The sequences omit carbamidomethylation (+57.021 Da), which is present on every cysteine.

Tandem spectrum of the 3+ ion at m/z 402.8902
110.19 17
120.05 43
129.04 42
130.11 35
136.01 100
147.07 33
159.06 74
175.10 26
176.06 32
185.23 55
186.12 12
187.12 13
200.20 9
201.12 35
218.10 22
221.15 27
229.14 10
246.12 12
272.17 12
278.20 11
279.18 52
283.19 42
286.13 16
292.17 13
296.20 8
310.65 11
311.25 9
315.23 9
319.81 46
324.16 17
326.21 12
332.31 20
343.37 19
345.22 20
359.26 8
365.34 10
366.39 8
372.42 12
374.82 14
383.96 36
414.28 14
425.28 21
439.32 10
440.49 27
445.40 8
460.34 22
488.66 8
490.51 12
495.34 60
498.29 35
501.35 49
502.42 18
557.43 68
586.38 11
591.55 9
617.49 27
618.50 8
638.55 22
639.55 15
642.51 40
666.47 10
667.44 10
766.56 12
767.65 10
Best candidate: LVDIGAHSAPAR
How sure: 99%
Alternative assignments: none found
Modified residues: none | Intensity explained: 24% | Backbone bonds with an ion: 8 of 11 | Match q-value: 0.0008 | Residues the ladder does not order: L1-D3, G5-A6
Peak annotations: a2 (185.23), y5 (501.35), y6++ (319.81), y8++ (383.96), y9++ (440.49), y1 (175.10), y6 (638.55), y3 (343.37), y5 13C (502.42), H immonium (110.19), y4 (414.28), y8 (766.56), y2 (246.12), y2-NH3 (229.14)

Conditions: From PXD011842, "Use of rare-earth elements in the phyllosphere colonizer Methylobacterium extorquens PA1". The sample under study is from Methylorubrum extorquens PA1. The sample: strain: PA1; material: bacterial cells. Digestion protease: trypsin. Fragment spectra were generated by HCD and measured on Orbitrap Fusion. Expect fragment mass errors of up to 0.5 m/z.